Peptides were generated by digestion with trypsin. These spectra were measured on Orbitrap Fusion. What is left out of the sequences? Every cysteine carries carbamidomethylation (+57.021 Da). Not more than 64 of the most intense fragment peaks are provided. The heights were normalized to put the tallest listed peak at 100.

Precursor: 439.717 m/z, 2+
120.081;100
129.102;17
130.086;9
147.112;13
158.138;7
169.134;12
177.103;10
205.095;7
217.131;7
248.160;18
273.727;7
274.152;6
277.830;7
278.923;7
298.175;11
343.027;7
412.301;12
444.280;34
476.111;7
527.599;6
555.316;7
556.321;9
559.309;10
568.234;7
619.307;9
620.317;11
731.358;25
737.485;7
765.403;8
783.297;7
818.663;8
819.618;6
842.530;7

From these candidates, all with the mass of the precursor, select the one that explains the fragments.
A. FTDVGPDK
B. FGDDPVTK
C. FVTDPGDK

It is B, FGDDPVTK.

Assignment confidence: 99%
Peak identities: 120.081 imm. F; 129.102 y1-H2O; 130.086 y1-NH3; 147.112 y1; 177.103 a2; 205.095 b2; 248.160 y2; 298.175 int PVT; 444.280 y4; 559.309 y5; 731.358 y7